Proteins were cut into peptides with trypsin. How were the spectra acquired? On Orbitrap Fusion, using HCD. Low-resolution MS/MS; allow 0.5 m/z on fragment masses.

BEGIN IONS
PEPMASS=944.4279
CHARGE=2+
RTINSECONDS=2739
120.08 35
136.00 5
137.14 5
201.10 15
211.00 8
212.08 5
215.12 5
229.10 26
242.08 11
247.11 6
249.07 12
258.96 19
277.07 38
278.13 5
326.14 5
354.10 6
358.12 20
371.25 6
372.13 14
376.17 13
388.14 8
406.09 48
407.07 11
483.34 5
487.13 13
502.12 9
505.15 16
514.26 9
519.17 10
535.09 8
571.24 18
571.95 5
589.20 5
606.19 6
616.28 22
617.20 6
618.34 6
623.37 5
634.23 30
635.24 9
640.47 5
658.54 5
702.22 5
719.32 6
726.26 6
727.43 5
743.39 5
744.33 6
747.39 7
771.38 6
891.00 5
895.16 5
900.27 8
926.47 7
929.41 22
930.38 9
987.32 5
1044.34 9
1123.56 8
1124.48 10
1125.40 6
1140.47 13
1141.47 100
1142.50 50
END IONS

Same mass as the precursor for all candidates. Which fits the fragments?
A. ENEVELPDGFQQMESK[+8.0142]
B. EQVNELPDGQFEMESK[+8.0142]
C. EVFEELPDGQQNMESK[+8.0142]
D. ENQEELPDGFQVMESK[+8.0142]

EVFEELPDGQQNMESK[+8.0142], option C. b and y ions matched: 4 for A, 3 for B, 14 for C and 5 for D.

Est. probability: 0.99
Marked peaks: y2+ +SK[+8.0142] at 242.08, y3+ +E at 371.25, y4+ +M at 502.12, y6+ +QN at 744.33, y8+ +GQ at 929.41, y9+ +D at 1044.34, y10+ +P at 1141.47, y10++ at 571.24, b2+ +EV at 229.10, b3+ +F at 376.17, b4+ +E at 505.15, b5+ +E at 634.23, b6+ +L at 747.39, y1-H2O+ at 137.14, y3-NH3+ at 354.10, y6-H2O+ at 726.26, y10-NH3+ at 1124.48, b2-H2O+ at 211.00, b3-H2O+ at 358.12, b4-H2O+ at 487.13, a2+ at 201.10, a5+ at 606.19, a6+ at 719.32, y5+ or b5-H2O+ at 616.28, imm F at 120.08, b5+ isotope at 635.24, y8+ isotope at 930.38, y10-NH3+ isotope at 1125.40, y10+ isotope at 1142.50